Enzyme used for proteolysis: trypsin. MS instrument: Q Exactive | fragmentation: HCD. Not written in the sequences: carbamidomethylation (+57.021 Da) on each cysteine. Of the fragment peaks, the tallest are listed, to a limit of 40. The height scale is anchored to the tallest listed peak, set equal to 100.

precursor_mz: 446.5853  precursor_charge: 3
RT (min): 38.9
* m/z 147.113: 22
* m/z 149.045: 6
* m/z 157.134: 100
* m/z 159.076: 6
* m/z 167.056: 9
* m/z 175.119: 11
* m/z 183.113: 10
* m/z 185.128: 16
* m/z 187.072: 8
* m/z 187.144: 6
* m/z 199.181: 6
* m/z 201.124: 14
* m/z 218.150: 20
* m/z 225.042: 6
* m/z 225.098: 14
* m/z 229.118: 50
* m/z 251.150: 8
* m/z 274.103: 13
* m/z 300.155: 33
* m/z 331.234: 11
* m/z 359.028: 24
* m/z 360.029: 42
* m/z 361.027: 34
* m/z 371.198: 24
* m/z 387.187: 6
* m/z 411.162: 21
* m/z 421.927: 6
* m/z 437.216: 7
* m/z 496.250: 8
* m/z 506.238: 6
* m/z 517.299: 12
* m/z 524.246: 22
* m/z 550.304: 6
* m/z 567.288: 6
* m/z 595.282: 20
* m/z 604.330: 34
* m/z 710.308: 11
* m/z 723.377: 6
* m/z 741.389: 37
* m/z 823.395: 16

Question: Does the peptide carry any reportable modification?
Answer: Negative.

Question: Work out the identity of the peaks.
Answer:
147.113	y1 +K
218.150	y2 +A
331.234	y3 +L
517.299	y5 +GE
604.330	y6 +S
741.389	y7 +H
371.198	y7 2+
185.128	b2 +AI
201.124	y2-NH3
723.377	y7-H2O
157.134	a2
159.076	int DA-CO
187.072	int DA
225.098	int HS
229.118	int LD
251.150	int IH
274.103	int SGE
300.155	int LDA
387.187	int SGEL
411.162	int HSGE
437.216	int DAIH

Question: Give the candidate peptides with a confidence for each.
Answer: AILDAIHSGELAK
Confidence in the match: near certain
Other contenders: none in contention

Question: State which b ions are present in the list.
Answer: b2.

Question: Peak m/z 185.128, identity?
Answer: At m/z 185.128: b2, corresponding to the first 2 residues (AI), charge 1+.

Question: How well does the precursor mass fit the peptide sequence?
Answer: -0.7 ppm, based on a calculated m/z of 446.5856.

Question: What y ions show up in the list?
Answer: y1, y2, y3, y5, y6 and y7.